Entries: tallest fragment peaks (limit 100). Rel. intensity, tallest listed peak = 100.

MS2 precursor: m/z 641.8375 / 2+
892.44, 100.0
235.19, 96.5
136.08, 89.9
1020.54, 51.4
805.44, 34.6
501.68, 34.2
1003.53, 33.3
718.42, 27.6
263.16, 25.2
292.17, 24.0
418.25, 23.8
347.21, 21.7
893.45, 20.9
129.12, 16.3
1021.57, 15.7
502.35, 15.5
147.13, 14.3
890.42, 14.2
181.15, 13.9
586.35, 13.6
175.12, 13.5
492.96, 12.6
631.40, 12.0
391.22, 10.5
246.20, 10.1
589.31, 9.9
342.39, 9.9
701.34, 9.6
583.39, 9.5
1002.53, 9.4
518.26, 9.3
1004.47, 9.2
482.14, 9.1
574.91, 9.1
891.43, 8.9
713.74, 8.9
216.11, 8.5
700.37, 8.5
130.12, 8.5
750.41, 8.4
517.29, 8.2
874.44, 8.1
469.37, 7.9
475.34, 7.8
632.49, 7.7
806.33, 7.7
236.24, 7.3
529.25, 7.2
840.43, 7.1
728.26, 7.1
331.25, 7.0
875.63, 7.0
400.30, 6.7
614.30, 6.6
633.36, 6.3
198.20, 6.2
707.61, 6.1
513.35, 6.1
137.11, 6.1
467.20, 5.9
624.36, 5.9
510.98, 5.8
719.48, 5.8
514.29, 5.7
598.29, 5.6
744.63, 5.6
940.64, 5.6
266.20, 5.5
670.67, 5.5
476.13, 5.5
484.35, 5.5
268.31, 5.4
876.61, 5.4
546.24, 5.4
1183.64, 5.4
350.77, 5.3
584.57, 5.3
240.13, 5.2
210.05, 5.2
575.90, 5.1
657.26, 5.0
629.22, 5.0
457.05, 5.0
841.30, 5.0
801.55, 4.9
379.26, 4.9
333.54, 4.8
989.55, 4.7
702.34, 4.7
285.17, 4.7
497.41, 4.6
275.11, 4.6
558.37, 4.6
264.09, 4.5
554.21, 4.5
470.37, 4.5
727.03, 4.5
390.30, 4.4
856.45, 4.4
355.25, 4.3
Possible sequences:
  VYQSSSNVATVK (99%)
Formula: C55H91N15O20 | Theoretical neutral mass: 1281.6565 Da | Explained intensity: 56% | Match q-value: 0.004 | Measured neutral mass: 1281.660 Da | Peptide ends: one end was not made by the enzyme | Residues whose order the peaks leave open: none
Identified fragments:
| m/z | ion |
|---|---|
| 147.13 | y1 |
| 246.20 | y2 |
| 347.21 | y3 |
| 418.25 | y4 |
| 517.29 | y5 |
| 631.40 | y6 |
| 718.42 | y7 |
| 805.44 | y8 |
| 892.44 | y9 |
| 1020.54 | y10 |
| 1183.64 | y11 |
| 263.16 | b2 |
| 391.22 | b3 |
| 129.12 | y1-H2O |
| 400.30 | y4-H2O |
| 700.37 | y7-H2O |
| 701.34 | y7-NH3 |
| 874.44 | y9-H2O |
| 1002.53 | y10-H2O |
| 1003.53 | y10-NH3 |
| 235.19 | a2 |
| 136.08 | imm Y |
| 702.34 | y7-NH3 iso1 |
| 719.48 | y7 iso1 |
| 806.33 | y8 iso1 |
| 893.45 | y9 iso1 |
| 1004.47 | y10-NH3 iso1 |
| 1021.57 | y10 iso1 |

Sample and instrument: Species: Sus scrofa domesticus. Experimental condition: strain: Duroc; material: seminal plasma extracellular vesicles; method: nano-LC C18, Orbitrap Fusion Lumos, positive mode, data-dependent acquisition. Cleaved with trypsin. Fragmentation | HCD. Fragment m/z values are accurate only to about 0.5.